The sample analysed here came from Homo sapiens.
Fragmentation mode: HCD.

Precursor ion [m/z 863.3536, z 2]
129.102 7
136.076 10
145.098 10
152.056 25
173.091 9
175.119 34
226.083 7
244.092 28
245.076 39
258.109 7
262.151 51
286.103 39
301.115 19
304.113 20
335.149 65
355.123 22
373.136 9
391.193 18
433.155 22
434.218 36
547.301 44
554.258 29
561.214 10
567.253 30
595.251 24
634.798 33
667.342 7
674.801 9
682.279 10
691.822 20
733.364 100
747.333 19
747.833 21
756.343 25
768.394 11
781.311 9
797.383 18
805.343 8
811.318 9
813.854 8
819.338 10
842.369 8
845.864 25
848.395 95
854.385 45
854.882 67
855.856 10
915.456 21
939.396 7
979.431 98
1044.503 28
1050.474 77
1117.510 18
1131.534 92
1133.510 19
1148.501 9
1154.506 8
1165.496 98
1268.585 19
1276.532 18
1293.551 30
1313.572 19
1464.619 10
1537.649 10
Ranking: {"STDEQDAMDGELVC[Carbamidomethyl]R": "90%"}
Elemental formula: C66H108N20O30S2 | Precursor error: -3.2 ppm | Intensity explained: 51% | Bonds covered: 11 of 14 | Stretches of unproven order: S1-D3, G10-E11
Assignments:
| m/z | ion |
|---|---|
| 175.12 | y1 |
| 244.09 | internal QD |
| 245.08 | internal DE |
| 258.11 | internal EQ |
| 286.10 | b3-H2O |
| 304.11 | b3 |
| 335.15 | y2 |
| 355.12 | internal DEQ-H2O |
| 373.14 | internal DEQ |
| 433.16 | b4 |
| 434.22 | y3 |
| 547.30 | y4 |
| 561.21 | b5 |
| 733.36 | y6 |
| 811.32 | y14-NH3²⁺ |
| 848.40 | y7 |
| 979.43 | y8 |
| 1050.47 | y9 |
| 1165.50 | y10 |
| 1276.53 | y11-NH3 |
| 1293.55 | y11 |